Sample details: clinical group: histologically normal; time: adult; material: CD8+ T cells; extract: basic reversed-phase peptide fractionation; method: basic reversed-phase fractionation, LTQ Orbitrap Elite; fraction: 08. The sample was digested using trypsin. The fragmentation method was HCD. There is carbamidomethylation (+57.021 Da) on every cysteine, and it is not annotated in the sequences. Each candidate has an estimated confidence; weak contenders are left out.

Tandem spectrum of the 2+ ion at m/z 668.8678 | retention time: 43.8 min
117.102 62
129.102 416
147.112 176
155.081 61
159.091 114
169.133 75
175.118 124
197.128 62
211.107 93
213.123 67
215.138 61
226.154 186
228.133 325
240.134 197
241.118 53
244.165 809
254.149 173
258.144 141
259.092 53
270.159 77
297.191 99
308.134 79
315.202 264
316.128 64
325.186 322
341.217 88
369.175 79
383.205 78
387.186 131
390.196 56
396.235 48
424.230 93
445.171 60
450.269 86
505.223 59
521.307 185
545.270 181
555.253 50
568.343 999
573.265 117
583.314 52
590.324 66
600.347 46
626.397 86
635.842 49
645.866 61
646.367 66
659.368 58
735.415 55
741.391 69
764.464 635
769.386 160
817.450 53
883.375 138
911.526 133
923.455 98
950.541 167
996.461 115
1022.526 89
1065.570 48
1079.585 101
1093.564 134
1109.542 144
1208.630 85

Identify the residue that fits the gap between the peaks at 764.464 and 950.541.
It works out to 186.077, which fits tryptophan (W) (residue mass 186.079).

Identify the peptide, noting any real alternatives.
1. KEEWPVPGVAPK, confident, 99%

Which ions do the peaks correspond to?
y6	568.343
y2	244.165
y8	764.464
y1-H2O	129.102
internal-PGVA	325.186
y3	315.202
b2-H2O	240.134
y2-H2O	226.154
internal-PVPGVA	521.307
a4	545.270
y1	147.112
internal-VPG	254.149
y9	950.541
b6	769.386
b2	258.144
b10	1093.564
b3	387.186
b4	573.265
immonium W	159.091
y10	1079.585
y3-H2O	297.191
b8	923.455
b9	1022.526
internal-PVPGV	450.269
y11	1208.630
b3-H2O	369.175
internal-WPV	383.205
internal-PV-CO	169.133
a6	741.391
internal-EW	316.128
internal-PV	197.128
internal-PG	155.081
internal-EEW	445.171
b2-NH3	241.118
internal-EE	259.092
b4-H2O	555.253
a10	1065.570
Looks chimeric with: VQLLSQYDNEK, 2+, precursor 668.84. Ions: b2 228.133, b3 341.217, y3 390.196, y4 505.223, y7 883.375, y8 996.461, y9 1109.542